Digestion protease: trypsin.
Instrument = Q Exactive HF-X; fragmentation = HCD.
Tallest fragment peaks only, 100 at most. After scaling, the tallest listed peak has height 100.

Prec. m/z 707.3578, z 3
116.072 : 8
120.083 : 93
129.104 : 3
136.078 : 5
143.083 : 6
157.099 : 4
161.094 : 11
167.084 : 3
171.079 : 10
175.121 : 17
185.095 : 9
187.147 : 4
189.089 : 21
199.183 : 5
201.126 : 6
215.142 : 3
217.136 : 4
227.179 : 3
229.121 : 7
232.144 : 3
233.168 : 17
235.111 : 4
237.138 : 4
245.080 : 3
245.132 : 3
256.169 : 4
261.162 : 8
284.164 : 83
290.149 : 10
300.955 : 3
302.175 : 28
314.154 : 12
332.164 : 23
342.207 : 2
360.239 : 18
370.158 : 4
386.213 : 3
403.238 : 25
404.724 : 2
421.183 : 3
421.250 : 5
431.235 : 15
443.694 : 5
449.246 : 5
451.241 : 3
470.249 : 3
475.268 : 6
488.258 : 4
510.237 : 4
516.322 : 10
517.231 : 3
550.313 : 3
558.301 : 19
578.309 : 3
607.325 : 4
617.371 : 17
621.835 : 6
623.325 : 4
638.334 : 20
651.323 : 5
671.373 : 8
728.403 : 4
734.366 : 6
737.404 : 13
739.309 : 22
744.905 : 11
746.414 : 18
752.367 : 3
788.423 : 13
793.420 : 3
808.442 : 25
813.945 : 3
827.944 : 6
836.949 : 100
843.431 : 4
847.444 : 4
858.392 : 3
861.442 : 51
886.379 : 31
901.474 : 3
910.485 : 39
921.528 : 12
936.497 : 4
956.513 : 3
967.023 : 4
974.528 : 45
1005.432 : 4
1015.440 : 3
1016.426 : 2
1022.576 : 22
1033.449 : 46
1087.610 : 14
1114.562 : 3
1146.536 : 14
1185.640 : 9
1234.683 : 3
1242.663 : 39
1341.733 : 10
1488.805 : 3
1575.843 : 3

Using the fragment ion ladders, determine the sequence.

The precursor ion at m/z 707.3578 carries charge 3+, so its neutral mass is 2119.052 Da.

y series read C-terminus first; origin at water plus a proton (19.018):
y1 175.121: +156.103 = R
y2 290.149: +115.028 = D
y3 403.238: +113.089 = L/I
y4 516.322: +113.084 = L/I
y5 617.371: +101.049 = T
y6 746.414: +129.043 = E
y7 861.442: +115.028 = D
y8 974.528: +113.086 = L/I
y9 1087.610: +113.082 = L/I
y10 1234.683: +147.073 = F
Going from the last y ion to the whole peptide (MH+): 885.38 = residues left unassigned

We read the b series from the N-terminus, starting from a proton (1.007):
b2 237.138: +236.131 = maybe H + V; order not shown
b(n) 510.237: +273.099 = maybe C(+57.02) + L/I, or S + W; order not shown
b(n) 739.309: +229.072 = maybe D + N; order not shown
b(n) 886.379: +147.070 = F
b(n) 1033.449: +147.070 = F
b(n) 1146.536: +113.087 = L/I

That gives <236.131><273.099><229.072>FFLLDETLLDR; these steps do not settle the rest. L is written for L/I.

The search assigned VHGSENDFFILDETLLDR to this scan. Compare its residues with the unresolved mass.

VH accounts for the 236.131 gap (calc. 236.127).
GSE accounts for the 273.099 gap (calc. 273.096).
ND accounts for the 229.072 gap (calc. 229.070).
Peptide mass: 2119.022 Da (calculated).

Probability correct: 0.99
Fragment ions: 120.083: immonium F, 175.121: y(1), 237.138: b(2), 290.149: y(2), 342.207: ILD internal, 370.158: b(7)^2, 403.238: y(3), 443.694: b(8)^2, 510.237: b(5), 516.322: y(4), 517.231: b(9)^2, 617.371: y(5), 728.403: y(6)-H2O, 739.309: b(7), 746.414: y(6), 843.431: y(7)-H2O, 861.442: y(7), 886.379: b(8), 956.513: y(8)-H2O, 974.528: y(8), 1015.440: b(9)-H2O, 1016.426: b(9)-NH3, 1033.449: b(9), 1087.610: y(9), 1146.536: b(10), 1234.683: y(10)
Likely also present: STIFPSFVGYTIAVYDGRK (3+, m/z 707.72): 189.089: b(2), 302.175: b(3), 360.239: y(3), 449.246: b(4), 475.268: y(4), 638.334: y(5), 737.404: y(6), 808.442: y(7), 921.528: y(8), 936.497: b(9), 1022.576: y(9), 1185.640: y(10), 1242.663: y(11), 1341.733: y(12), 1488.805: y(13), 1575.843: y(14)